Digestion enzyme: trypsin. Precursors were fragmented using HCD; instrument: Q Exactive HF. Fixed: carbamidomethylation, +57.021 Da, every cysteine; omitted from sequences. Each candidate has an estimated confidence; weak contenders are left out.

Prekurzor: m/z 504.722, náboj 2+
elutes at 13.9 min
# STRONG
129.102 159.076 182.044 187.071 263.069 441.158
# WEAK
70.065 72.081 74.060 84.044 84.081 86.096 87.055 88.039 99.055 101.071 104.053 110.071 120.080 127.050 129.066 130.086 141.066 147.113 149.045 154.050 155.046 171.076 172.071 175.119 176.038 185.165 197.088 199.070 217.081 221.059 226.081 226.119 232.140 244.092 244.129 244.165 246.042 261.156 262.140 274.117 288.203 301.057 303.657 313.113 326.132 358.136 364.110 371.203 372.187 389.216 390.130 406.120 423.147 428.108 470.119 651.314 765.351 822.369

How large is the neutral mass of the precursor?
The neutral mass is 1007.429 Da, from (m/z − 1.00728) × 2.

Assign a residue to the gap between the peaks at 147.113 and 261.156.
The separation is 114.043, consistent with asparagine (N) at residue mass 114.043.

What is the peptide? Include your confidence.
1. DAGNFDQNK - 99%

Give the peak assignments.
147.11 y(1)
261.16 y(2)
389.22 y(3)
651.31 y(5)
765.35 y(6)
822.37 y(7)
187.07 b(2)
244.09 b(3)
358.14 b(4)
129.10 y(1)-H2O
130.09 y(1)-NH3
244.13 y(2)-NH3
371.20 y(3)-H2O
372.19 y(3)-NH3
226.08 b(3)-H2O
88.04 a(1)
159.08 a(2)
84.04 immonium Q-NH3
84.08 immonium K-NH3
87.06 immonium N
101.07 immonium Q
120.08 immonium F